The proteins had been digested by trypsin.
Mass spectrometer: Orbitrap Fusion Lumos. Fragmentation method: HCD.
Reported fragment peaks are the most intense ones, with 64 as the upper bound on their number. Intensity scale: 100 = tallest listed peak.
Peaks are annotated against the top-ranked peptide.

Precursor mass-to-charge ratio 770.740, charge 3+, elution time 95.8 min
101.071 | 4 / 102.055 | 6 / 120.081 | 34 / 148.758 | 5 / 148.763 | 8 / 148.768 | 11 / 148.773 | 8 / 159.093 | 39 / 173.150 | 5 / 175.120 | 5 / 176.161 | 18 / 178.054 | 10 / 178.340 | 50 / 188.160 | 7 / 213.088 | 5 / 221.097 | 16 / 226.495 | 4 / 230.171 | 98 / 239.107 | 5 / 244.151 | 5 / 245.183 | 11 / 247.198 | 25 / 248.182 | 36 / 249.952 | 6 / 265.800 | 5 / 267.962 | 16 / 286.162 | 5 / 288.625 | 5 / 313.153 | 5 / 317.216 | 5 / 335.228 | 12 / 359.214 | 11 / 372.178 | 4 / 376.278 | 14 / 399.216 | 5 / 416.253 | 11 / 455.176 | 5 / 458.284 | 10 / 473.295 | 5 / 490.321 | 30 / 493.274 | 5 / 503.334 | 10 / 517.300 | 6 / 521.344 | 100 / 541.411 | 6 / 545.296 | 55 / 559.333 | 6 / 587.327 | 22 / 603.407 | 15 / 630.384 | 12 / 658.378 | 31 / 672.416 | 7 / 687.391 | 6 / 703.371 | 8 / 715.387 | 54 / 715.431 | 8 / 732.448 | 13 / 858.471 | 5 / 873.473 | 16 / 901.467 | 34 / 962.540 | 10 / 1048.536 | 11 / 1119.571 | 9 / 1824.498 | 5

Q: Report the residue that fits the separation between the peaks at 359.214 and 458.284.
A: The spacing comes out at 99.070. That corresponds to valine (V), residue mass 99.068.

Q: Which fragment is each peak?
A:
230.171 whole tag
715.387 b4
159.093 immonium W
120.081 immonium F
901.467 b5
490.321 y2
587.327 b3
873.473 a5
603.407 y3
376.278 y1
732.448 y4
1048.536 b6
359.214 b1
458.284 b2
962.540 y6
1119.571 b7
559.333 a3
102.055 immonium E
687.391 a4
473.295 y2-NH3
372.178 int. EEL
101.071 immonium Q

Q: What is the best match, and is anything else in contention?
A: [+229.1629]-EVEQWFATQTEELNK[+229.1629]
Chance of being right: 0.99

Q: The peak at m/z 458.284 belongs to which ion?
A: Identity of m/z 458.284: b2 - the first 2 residues (EV), charge 1+.